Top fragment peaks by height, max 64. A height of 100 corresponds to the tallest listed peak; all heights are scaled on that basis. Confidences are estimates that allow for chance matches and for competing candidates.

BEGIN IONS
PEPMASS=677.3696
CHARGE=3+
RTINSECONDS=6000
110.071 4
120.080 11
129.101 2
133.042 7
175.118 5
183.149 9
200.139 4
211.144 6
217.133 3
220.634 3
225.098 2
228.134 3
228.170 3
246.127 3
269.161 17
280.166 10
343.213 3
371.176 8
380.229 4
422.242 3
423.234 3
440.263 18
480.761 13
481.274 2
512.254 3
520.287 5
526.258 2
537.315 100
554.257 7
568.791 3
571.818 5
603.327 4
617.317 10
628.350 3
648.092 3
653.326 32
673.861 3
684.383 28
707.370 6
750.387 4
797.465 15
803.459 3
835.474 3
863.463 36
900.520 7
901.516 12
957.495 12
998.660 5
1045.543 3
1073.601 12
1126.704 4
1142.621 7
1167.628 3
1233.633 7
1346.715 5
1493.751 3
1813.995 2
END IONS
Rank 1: TSDLHVPIPLC(cam)LFPPPAR
Confidence in the match: confident
Chemical formula: C94H148N24O24S | Calculated mass: 2029.0819 Da | Share of listed intensity explained: 77% | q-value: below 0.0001 | Protein: Uncharacterized protein (TGME49_234230, S8EWV4) | Position in protein: 1533-1550 | Order not fixed by the main ion series: T1-H5, P7-I8, P16-A17
Peak identities: 110.071 Imm-H | 120.080 Imm-F | 133.042 Imm-C(cam) | 175.118 y1 | 183.149 internal PI-CO | 211.144 internal PI | 220.634 y4^2 | 269.161 y5^2 | 343.213 y3 | 371.176 internal PLC(cam) | 423.234 y4-NH3 | 440.263 y4 | 480.761 b9^2 | 520.287 y5-NH3 | 537.315 y5 | 554.257 b5 | 617.317 b11^2 | 653.326 b6 | 673.861 b12^2 | 684.383 y6 | 797.465 y7 | 835.474 a8 | 863.463 b8 | 957.495 y8 | 1073.601 b10 | 1167.628 y10 | 1233.633 b11 | 1346.715 b12

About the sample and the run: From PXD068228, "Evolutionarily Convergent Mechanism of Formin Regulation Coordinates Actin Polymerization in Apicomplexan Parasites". The analysed material came from Toxoplasma gondii ME49. Conditions of this sample: strain: ME49; extract: in-gel tryptic digest. Proteolytic enzyme: trypsin. Instrument used: Orbitrap Eclipse.